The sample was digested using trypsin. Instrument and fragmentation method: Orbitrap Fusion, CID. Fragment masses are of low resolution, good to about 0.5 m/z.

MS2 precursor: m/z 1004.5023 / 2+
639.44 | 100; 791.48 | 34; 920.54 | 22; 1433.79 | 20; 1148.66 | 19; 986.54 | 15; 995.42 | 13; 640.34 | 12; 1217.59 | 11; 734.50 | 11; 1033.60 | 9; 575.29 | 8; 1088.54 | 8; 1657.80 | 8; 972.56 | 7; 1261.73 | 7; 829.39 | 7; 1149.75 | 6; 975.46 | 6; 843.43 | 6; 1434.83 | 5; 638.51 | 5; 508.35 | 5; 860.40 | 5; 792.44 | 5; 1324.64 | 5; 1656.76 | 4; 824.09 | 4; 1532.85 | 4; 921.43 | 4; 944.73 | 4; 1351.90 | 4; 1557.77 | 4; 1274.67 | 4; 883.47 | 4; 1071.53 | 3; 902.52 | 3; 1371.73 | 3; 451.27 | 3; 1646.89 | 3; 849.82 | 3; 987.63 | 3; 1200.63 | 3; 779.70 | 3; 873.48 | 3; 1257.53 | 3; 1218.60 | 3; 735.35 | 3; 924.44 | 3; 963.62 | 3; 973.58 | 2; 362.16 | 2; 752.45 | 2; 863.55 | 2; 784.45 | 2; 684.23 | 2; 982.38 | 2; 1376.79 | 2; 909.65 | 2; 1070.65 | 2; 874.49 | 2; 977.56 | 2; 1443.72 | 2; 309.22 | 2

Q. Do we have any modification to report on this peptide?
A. Yes, it bears oxidation on M1 and a TMTpro tag on K16.

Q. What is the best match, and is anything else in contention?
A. M(+15.99)DVNVGDIDIEGPEGK(+304.21) (very strong, 99%)

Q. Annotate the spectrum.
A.
- 451.27: y(1)+ +K(+304.21)
- 508.35: y(2)+ +G
- 734.50: y(4)+ +PE
- 791.48: y(5)+ +G
- 920.54: y(6)+ +E
- 1033.60: y(7)+ +I
- 1148.66: y(8)+ +D
- 1261.73: y(9)+ +I
- 1376.79: y(10)+ +D
- 1433.79: y(11)+ +G
- 1532.85: y(12)+ +V
- 1646.89: y(13)+ +N
- 824.09: y(13)++
- 873.48: y(14)++ +V
- 362.16: b(3)+ +M(+15.99)DV
- 575.29: b(5)+ +NV
- 860.40: b(8)+ +GDI
- 975.46: b(9)+ +D
- 1088.54: b(10)+ +I
- 1217.59: b(11)+ +E
- 1274.67: b(12)+ +G
- 1371.73: b(13)+ +P
- 1557.77: b(15)+ +EG
- 902.52: y(6)-H2O+
- 843.43: b(8)-NH3+
- 1070.65: b(10)-H2O+
- 1071.53: b(10)-NH3+
- 1200.63: b(11)-NH3+
- 1257.53: b(12)-NH3+
- 995.42: precursor-H2O++
- 735.35: y(4)+ isotope
- 792.44: y(5)+ isotope
- 921.43: y(6)+ isotope
- 1149.75: y(8)+ isotope
- 1218.60: b(11)+ isotope
- 1434.83: y(11)+ isotope

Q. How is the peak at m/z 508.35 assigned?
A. The ion at m/z 508.35 is y(2)+, corresponding to the last 2 residues (GK), charge 1+.

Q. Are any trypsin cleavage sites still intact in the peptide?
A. No, none.